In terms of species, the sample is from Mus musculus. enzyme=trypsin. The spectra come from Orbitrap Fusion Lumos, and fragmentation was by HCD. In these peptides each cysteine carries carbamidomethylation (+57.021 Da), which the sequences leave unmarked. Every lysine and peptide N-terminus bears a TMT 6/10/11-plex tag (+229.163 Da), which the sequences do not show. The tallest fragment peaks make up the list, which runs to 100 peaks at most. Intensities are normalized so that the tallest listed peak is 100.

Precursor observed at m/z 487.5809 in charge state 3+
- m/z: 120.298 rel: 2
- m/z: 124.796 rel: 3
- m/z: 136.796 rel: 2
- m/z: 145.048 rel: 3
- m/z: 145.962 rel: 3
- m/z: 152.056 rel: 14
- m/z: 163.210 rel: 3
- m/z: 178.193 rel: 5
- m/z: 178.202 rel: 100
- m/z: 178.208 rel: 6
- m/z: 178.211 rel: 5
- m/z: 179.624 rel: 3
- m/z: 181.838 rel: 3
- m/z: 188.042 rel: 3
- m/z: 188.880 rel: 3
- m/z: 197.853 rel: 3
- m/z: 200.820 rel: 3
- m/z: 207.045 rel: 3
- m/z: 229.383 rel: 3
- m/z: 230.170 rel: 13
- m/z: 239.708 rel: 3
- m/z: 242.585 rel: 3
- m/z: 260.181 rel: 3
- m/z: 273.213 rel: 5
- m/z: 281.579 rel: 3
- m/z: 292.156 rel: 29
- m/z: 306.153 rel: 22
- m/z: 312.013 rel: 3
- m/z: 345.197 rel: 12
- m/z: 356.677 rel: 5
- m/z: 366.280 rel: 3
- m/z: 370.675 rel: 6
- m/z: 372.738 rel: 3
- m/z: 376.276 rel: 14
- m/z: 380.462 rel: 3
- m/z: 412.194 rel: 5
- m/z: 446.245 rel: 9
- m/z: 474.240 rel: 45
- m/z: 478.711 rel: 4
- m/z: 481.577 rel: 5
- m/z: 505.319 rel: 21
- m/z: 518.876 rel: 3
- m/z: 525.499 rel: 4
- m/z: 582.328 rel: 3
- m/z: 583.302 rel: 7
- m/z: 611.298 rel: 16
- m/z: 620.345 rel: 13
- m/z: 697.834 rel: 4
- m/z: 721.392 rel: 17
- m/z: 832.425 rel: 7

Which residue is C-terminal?
That is lysine (K).

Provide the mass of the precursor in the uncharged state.
1459.721 Da, the result of (m/z minus 1.00728) times 3.

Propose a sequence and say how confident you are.
DEHETDEK (confidence 99%)

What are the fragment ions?
376.276 y(1) | 505.319 y(2) | 620.345 y(3) | 721.392 y(4) | 345.197 b(1) | 474.240 b(2) | 611.298 b(3) | 306.153 b(3) 2+ | 370.675 b(4) 2+ | 478.711 b(6) 2+ | 832.425 y(5)-H2O | 412.194 b(5)-H2O 2+ | 446.245 a(2) | 583.302 a(3) | 481.577 parent-H2O 3+ | 230.170 intact tag